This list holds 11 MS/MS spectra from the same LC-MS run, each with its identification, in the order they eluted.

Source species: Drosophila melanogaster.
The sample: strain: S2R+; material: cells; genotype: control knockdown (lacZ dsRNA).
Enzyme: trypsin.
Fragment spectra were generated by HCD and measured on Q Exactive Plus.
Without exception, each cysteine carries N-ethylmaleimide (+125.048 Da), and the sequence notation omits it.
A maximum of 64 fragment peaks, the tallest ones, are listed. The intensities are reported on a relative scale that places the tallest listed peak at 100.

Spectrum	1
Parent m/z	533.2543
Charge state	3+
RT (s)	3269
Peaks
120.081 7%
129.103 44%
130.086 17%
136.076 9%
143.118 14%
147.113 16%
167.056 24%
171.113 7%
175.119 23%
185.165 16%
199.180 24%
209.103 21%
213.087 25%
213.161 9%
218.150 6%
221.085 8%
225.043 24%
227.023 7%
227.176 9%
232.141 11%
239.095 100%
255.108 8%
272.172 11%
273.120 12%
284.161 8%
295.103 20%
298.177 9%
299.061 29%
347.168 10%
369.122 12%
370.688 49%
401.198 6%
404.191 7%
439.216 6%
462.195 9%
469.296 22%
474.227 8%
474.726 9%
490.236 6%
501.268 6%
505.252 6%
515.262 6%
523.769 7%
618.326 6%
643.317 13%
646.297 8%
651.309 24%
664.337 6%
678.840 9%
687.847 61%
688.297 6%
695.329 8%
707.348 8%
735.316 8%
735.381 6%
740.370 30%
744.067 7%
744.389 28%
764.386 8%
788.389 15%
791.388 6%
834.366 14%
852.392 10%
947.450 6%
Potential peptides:
- HAVDVEIEDKDGDR, fairly confident
Explained intensity: 17%
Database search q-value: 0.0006
Neutral mass: 1596.741 Da
What each peak is: y1 +R at 175.119; y3 +GD at 347.168; y4 +D at 462.195; y7 +EDK at 834.366; y8 +I at 947.450; y8^2 at 474.227; y12^2 at 695.329; b2 +HA at 209.103; b6 at 651.309; b7 +I at 764.386; y2-NH3 at 273.120; y6-NH3 at 688.297; b12-NH3^2 at 646.297; y8^2 M+1 at 474.726

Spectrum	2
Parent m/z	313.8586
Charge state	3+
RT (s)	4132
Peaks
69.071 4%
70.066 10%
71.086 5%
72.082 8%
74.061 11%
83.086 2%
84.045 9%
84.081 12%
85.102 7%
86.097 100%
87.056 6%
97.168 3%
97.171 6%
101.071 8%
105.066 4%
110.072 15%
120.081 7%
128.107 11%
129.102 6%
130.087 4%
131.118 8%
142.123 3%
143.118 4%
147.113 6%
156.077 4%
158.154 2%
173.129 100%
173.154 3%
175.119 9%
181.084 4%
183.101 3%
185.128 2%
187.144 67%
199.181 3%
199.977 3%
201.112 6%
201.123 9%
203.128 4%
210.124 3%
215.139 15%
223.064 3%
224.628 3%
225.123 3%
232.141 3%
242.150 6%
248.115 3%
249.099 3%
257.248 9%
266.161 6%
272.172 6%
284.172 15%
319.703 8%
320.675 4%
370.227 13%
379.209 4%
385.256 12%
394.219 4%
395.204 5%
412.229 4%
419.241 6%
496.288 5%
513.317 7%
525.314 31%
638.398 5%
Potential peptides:
- SITLLQHK, confident
Explained intensity: 70%
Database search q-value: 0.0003
Neutral mass: 938.554 Da
What each peak is: y1 +K at 147.113; y1^2 at 74.061; y2 +H at 284.172; y3 +Q at 412.229; y4 +L at 525.314; y5 +L at 638.398; y5^2 at 319.703; y6^2 +T at 370.227; b2 +SI at 201.123; y1-H2O at 129.102; y1-NH3 at 130.087; y2-H2O at 266.161; y3-H2O at 394.219; y3-NH3 at 395.204; a2 at 173.129; int IT-CO at 187.144; int IT at 215.139; int LQ at 242.150; int LQH at 379.209; imm. Q-NH3 at 84.045; imm. K-NH3 at 84.081; imm. L/I at 86.097; imm. Q at 101.071; imm. H at 110.072

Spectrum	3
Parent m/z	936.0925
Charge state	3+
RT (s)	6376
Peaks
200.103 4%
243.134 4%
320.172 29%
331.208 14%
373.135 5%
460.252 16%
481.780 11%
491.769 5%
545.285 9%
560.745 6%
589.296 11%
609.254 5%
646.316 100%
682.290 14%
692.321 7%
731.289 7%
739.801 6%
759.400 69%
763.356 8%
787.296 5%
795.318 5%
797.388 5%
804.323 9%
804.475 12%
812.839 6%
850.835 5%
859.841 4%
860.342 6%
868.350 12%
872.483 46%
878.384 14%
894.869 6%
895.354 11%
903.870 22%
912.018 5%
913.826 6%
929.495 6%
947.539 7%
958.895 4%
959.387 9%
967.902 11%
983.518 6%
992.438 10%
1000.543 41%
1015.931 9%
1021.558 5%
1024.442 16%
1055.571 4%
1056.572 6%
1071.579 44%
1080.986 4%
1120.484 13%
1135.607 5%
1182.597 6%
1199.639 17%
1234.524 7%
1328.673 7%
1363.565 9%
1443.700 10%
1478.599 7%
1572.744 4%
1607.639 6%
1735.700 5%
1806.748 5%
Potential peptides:
- RYPQM[Oxidation]ADNQNEDEQAQLLGEEGVR, confident
Explained intensity: 86%
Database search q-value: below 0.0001
Neutral mass: 2805.256 Da
What each peak is: y3 +GVR at 331.208; y4 +E at 460.252; y5 +E at 589.296; y6 +G at 646.316; y7 +L at 759.400; y8 +L at 872.483; y9 +Q at 1000.543; y10 +A at 1071.579; y11 +Q at 1199.639; y12 +E at 1328.673; y13 +D at 1443.700; y14 +E at 1572.744; b2 +RY at 320.172; b4 +PQ at 545.285; b5 +M[Oxidation] at 692.321; b6 +A at 763.356; b7 +D at 878.384; b9 +NQ at 1120.484; b9^2 at 560.745; b10 +N at 1234.524; b11 +E at 1363.565; b11^2 at 682.290; b12 +D at 1478.599; b12^2 at 739.801; b13 +E at 1607.639; b13^2 at 804.323; b14 +Q at 1735.700; b14^2 at 868.350; b15 +A at 1806.748; b15^2 at 903.870; b16^2 +Q at 967.902; b17^2 +L at 1024.442; b18^2 +L at 1080.986; y9-NH3 at 983.518; y9-H2O^2 at 491.769; b10-NH3^2 at 609.254; b12-NH3^2 at 731.289; b13-H2O^2 at 795.318; b14-NH3^2 at 859.841; b15-H2O^2 at 894.869; b15-NH3^2 at 895.354; b16-H2O^2 at 958.895; b16-NH3^2 at 959.387; b17-NH3^2 at 1015.931; int QA at 200.103; int DEQ at 373.135; b14-NH3^2 M+1 at 860.342

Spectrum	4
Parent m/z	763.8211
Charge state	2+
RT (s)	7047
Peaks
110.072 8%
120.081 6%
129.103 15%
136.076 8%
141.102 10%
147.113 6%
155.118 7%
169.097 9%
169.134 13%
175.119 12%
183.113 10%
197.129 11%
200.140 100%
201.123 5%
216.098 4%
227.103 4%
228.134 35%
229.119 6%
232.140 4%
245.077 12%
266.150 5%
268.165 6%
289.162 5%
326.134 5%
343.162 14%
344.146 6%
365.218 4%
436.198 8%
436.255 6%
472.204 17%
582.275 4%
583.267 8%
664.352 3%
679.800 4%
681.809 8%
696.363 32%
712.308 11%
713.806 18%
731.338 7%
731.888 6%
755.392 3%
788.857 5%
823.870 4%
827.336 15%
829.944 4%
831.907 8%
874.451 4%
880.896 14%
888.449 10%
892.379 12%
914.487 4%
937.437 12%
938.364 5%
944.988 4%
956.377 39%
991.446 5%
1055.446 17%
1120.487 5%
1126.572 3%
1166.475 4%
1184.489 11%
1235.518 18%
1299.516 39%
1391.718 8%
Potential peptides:
- NIDEVEDEFM[Oxidation]NR, fairly confident
Explained intensity: 58%
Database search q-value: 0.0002
Neutral mass: 1525.628 Da
What each peak is: y1 +R at 175.119; y2 +N at 289.162; y3 +M[Oxidation] at 436.198; y4 +F at 583.267; y5 +E at 712.308; y6 +D at 827.336; y7 +E at 956.377; y8 +V at 1055.446; y9 +E at 1184.489; y10 +D at 1299.516; b2 +NI at 228.134; b3 +D at 343.162; b4 +E at 472.204; y7-CH4SO at 892.379; y7-H2O at 938.364; y8-CH4SO at 991.446; y9-CH4SO at 1120.487; y9-H2O at 1166.475; y10-CH4SO at 1235.518; b3-NH3 at 326.134; a2 at 200.140; int ID-CO at 201.123; int ID at 229.119; int DE at 245.077; int DEV at 344.146; imm. F at 120.081

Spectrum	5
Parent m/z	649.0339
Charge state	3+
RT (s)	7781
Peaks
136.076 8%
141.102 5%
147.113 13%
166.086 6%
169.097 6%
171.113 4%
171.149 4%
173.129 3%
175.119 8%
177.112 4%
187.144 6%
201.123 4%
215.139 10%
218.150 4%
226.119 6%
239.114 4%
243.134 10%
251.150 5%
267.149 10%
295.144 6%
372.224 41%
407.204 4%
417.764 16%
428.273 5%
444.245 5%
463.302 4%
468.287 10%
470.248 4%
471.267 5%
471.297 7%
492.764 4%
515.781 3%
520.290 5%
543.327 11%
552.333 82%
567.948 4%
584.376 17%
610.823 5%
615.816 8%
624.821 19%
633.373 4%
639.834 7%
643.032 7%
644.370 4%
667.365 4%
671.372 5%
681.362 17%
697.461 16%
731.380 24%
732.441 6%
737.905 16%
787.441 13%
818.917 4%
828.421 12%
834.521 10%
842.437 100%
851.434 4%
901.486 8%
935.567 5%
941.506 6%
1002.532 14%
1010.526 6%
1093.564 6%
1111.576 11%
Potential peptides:
- SLRAEGLDPATHLIVPGAK, confident
Explained intensity: 71%
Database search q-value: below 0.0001
Neutral mass: 1944.080 Da
What each peak is: y1 +K at 147.113; y2 +A at 218.150; y4 +PG at 372.224; y5 +V at 471.297; y6 +I at 584.376; y7 +L at 697.461; y8 +H at 834.521; y8^2 at 417.764; y9 +T at 935.567; y9^2 at 468.287; y11^2 +PA at 552.333; b2 +SL at 201.123; b8 at 842.437; b9^2 +P at 470.248; b10 +A at 1010.526; b11 +T at 1111.576; b12^2 +H at 624.821; b13^2 +L at 681.362; b14^2 +I at 737.905; b15^2 +V at 787.441; y11-H2O^2 at 543.327; b11-H2O at 1093.564; b12-H2O^2 at 615.816; a2 at 173.129; prec-H2O^3 at 643.032; int PA-CO at 141.102; int PA at 169.097; int GL at 171.113; int PGA at 226.119; int TH at 239.114; int HL at 251.150; int PATH at 407.204; int HLIV at 463.302; int PATHL at 520.290; int PATHLI at 633.373

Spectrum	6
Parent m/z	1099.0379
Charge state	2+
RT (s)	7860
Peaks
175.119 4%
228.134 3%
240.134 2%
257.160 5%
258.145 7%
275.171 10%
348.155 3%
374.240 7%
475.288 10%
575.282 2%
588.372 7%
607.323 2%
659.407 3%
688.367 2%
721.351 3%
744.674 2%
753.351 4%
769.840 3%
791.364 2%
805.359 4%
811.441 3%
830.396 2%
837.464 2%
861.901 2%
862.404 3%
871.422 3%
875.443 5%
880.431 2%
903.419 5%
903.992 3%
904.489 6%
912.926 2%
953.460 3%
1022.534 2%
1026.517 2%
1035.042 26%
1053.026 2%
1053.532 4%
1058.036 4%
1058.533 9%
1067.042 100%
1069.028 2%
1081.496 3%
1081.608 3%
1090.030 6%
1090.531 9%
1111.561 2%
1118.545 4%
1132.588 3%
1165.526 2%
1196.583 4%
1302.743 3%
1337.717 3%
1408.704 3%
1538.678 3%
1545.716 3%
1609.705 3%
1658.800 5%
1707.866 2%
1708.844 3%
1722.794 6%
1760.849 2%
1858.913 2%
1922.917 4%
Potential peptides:
- AM[Oxidation]GDVAGM[Oxidation]NRFENLALTVQK, fairly confident
Explained intensity: 59%
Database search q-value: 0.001
Neutral mass: 2196.061 Da
What each peak is: y2 +QK at 275.171; y3 +V at 374.240; y4 +T at 475.288; y5 +L at 588.372; y6 +A at 659.407; b14 at 1538.678; b14^2 at 769.840; b15 +A at 1609.705; b15^2 at 805.359; b16 +L at 1722.794; b16^2 at 861.901; b18 +TV at 1922.917; y2-H2O at 257.160; y2-NH3 at 258.145; b15-CH4SO at 1545.716; b16-CH4SO at 1658.800; b17-H2O^2 at 903.419; b18-CH4SO at 1858.913; prec-CH4SO^2 at 1067.042; prec-H2O^2 at 1090.030; prec-NH3^2 at 1090.531; int VAG at 228.134; b16^2 M+1 at 862.404

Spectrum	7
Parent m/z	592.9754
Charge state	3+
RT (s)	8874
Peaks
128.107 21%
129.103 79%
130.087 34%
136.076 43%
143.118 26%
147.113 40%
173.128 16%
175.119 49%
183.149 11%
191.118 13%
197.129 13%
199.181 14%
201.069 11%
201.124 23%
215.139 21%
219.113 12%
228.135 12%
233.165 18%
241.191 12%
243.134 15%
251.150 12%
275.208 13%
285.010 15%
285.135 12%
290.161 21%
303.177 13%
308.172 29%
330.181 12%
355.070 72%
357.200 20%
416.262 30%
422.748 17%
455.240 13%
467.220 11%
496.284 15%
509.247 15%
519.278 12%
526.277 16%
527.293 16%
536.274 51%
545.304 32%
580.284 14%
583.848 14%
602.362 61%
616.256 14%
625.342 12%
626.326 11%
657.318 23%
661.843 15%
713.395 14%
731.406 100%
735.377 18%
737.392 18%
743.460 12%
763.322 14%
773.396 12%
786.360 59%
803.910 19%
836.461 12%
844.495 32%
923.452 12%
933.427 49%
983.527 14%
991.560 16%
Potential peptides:
- GIHFAMEFLEAQQKK, confident
Explained intensity: 59%
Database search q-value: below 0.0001
Neutral mass: 1775.904 Da
What each peak is: y1 +K at 147.113; y2 +K at 275.208; y5 +AQQ at 602.362; y6 +E at 731.406; y7 +L at 844.495; y7^2 at 422.748; y8 +F at 991.560; y8^2 at 496.284; y10^2 +ME at 626.326; y11^2 +A at 661.843; y12^2 +F at 735.377; y13^2 +H at 803.910; y13^3 at 536.274; b3 +GIH at 308.172; b4 +F at 455.240; b5 +A at 526.277; b6 +M at 657.318; b7 +E at 786.360; b8 +F at 933.427; b8^2 at 467.220; y1-H2O at 129.103; y1-NH3 at 130.087; y6-H2O at 713.395; y6-H2O^2 at 357.200; b3-H2O at 290.161; a2 at 143.118; int FA-CO at 191.118; int LE-CO at 215.139; int FA at 219.113; int LE at 243.134; int IH at 251.150; int HF at 285.135

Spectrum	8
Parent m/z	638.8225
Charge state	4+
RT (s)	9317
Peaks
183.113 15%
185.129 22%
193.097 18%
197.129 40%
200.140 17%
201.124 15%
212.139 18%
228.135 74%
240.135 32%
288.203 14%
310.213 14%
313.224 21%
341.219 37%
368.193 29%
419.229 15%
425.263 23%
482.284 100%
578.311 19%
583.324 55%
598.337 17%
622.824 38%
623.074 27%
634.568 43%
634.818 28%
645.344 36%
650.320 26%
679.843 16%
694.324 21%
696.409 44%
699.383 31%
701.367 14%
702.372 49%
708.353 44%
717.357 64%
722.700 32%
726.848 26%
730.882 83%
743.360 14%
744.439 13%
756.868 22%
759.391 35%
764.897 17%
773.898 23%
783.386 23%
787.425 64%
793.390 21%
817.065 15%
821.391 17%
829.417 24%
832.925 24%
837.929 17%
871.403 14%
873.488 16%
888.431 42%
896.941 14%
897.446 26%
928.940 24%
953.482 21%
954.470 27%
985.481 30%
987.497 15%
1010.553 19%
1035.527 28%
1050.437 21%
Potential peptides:
- [Gln->pyro-Glu]-QFKPVISQEAGHM[Oxidation]LVENYGHLR, confident
Explained intensity: 45%
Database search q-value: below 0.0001
Neutral mass: 2551.261 Da
What each peak is: y2 +LR at 288.203; y3 +H at 425.263; y4 +G at 482.284; y5 +Y at 645.344; y6 +N at 759.391; y7 +E at 888.431; y8 +V at 987.497; y13^2 at 756.868; y14^2 +E at 821.391; y16^2 +SQ at 928.940; y17^2 +I at 985.481; y19^3 +PV at 722.700; b5 at 583.324; b6 +I at 696.409; b13^2 at 726.848; b14^2 +L at 783.386; b15^2 +V at 832.925; b16^2 +E at 897.446; b17^2 +N at 954.470; b21^3 at 793.390; y7-NH3 at 871.403; y16-CH4SO^2 at 896.941; y17-CH4SO^2 at 953.482; prec-CH4SO^4 at 622.824; prec-NH3^4 at 634.568; int PVI at 310.213; prec-CH4SO^4 M+1 at 623.074; prec-NH3^4 M+1 at 634.818

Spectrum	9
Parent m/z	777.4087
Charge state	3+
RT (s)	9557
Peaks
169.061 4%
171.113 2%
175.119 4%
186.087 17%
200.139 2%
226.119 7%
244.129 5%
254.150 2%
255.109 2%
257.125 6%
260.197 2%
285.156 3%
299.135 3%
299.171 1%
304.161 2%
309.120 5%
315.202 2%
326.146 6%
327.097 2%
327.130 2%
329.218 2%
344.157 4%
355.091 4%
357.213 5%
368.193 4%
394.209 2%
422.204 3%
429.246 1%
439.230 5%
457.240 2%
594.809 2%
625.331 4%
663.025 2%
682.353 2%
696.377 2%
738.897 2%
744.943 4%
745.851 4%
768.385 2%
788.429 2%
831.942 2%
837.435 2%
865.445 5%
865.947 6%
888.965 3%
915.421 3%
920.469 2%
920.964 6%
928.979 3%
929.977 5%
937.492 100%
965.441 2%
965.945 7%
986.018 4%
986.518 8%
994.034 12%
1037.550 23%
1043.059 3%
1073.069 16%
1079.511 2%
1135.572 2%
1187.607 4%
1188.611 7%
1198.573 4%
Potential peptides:
- ANASLPNSVIAEREFSQEVIR, confident
Explained intensity: 60%
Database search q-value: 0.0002
Neutral mass: 2329.204 Da
What each peak is: y1 +R at 175.119; y11^2 at 682.353; y12^2 +I at 738.897; y13^2 +V at 788.429; y14^2 +S at 831.942; y15^2 +N at 888.965; y16^2 +P at 937.492; y17^2 +L at 994.034; y18^2 +S at 1037.550; y19^2 +A at 1073.069; b2 +AN at 186.087; b3 +A at 257.125; b4 +S at 344.157; b5 +L at 457.240; y16-NH3^2 at 928.979; b2-NH3 at 169.061; b4-H2O at 326.146; b4-NH3 at 327.130; b5-H2O at 439.230; a5 at 429.246; int PNS at 299.135

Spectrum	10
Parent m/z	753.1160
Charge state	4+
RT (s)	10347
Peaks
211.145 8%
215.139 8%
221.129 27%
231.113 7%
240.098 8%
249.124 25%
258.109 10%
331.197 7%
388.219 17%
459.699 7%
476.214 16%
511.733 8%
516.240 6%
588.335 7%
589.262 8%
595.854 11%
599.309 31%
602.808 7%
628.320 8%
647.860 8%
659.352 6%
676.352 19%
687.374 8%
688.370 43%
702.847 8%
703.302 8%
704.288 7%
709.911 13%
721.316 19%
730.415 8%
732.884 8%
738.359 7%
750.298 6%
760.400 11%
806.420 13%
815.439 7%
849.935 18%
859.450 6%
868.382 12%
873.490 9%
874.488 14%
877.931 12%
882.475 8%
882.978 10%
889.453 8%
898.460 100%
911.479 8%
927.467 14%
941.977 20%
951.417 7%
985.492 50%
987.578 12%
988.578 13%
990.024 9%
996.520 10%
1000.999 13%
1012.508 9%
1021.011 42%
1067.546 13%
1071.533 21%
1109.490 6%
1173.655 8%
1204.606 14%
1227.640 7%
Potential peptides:
- FTDGSVNFTASSPSFFLHAHEAASLGPSK, confident
Explained intensity: 60%
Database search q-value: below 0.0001
Neutral mass: 3008.435 Da
What each peak is: y3 +PSK at 331.197; y4 +G at 388.219; y6 +SL at 588.335; y8 +AA at 730.415; y9 +E at 859.450; y10 +H at 996.520; y11 +A at 1067.546; y12 +H at 1204.606; y12^2 at 602.808; y13^2 +L at 659.352; y14^2 +F at 732.884; y15^2 +F at 806.420; y16^2 +S at 849.935; y17^2 +P at 898.460; y17^3 at 599.309; y18^2 +S at 941.977; y18^3 at 628.320; y19^2 +S at 985.492; y20^2 +A at 1021.011; y21^2 +T at 1071.533; b2 +FT at 249.124; b7 at 721.316; b8 +F at 868.382; y17-H2O^2 at 889.453; b2-H2O at 231.113; b6-H2O at 589.262; b7-H2O at 703.302; b7-NH3 at 704.288; b9-H2O at 951.417; b11-H2O at 1109.490; a2 at 221.129

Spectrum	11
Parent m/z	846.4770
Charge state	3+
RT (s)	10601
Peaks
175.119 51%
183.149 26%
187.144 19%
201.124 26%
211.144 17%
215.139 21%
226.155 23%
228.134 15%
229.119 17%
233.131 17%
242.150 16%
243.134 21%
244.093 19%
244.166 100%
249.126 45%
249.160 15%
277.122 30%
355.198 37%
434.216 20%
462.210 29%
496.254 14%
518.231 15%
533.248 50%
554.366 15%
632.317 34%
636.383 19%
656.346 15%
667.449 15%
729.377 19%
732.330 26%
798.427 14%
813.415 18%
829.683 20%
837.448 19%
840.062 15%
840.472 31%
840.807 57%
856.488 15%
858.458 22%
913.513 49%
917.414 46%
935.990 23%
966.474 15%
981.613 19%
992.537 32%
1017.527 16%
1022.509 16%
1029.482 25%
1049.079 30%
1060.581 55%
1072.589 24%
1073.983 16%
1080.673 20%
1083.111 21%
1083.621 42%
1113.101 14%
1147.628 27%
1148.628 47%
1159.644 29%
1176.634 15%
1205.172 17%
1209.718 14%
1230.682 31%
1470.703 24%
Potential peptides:
- KLAQLLNTVVEQQTIKELDEPK, confident
Explained intensity: 38%
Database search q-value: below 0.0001
Neutral mass: 2536.409 Da
What each peak is: y2 +PK at 244.166; y7 at 858.458; y9 +TI at 1072.589; y12^2 +EQQ at 729.377; y16^2 at 935.990; y17^2 +L at 992.537; y18^2 +L at 1049.079; y19^2 +Q at 1113.101; y20^2 +A at 1148.628; y21^2 +L at 1205.172; b5 at 554.366; b6 +L at 667.449; b9 +NTV at 981.613; b10 +V at 1080.673; b11 +E at 1209.718; b19^2 at 1083.111; b20^2 +E at 1147.628; y2-H2O at 226.155; y3-H2O at 355.198; y11-NH3^2 at 656.346; prec-NH3^3 at 840.807; b19^2 M+1 at 1083.621